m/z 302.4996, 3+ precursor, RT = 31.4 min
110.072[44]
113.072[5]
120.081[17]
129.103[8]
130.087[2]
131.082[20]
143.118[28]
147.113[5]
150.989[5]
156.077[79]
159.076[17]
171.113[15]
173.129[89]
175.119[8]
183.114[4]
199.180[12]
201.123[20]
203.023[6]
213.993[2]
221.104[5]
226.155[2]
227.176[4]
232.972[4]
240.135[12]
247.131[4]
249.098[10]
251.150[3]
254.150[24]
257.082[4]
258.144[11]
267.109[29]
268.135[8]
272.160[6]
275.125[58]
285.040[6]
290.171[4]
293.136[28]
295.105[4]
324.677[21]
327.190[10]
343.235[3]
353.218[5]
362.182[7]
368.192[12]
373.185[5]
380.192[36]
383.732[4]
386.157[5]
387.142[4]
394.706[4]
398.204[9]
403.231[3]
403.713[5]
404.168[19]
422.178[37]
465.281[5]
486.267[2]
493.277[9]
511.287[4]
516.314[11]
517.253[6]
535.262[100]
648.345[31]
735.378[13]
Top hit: VASLLEHH (high, 99%)
Modifications: none
Calculated mass: 904.4767 Da
Intensity explained: 84%
Cleavages seen: 7 of 7
Organism: Homo sapiens
Measured neutral mass: 904.477 Da
Ions assigned: 535.26 y4 | 173.13 internal SL-CO | 156.08 y1 | 275.13 y2-H2O | 110.07 imm(H) | 422.18 y3 | 380.19 internal LEH | 648.35 y5 | 267.11 internal EH | 293.14 y2 | 143.12 a2 | 254.15 internal ASL-H2O | 324.68 y5++ | 131.08 internal AS-CO | 201.12 internal SL | 404.17 y3-H2O | 159.08 internal AS | 171.11 b2 | 735.38 y6 | 368.19 y6++ | 199.18 internal LL-CO | 240.14 b3-H2O | 258.14 b3 | 249.10 internal EH-H2O | 493.28 internal LLEH | 268.14 y4++ | 362.18 internal LEH-H2O | 517.25 y4-H2O | 272.16 internal ASL | 403.71 y7++ | 353.22 b4-H2O | 183.11 internal SL-H2O | 227.18 internal LL | 394.71 y7-H2O++

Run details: The sample was prepared from Homo sapiens. Fragmented by HCD.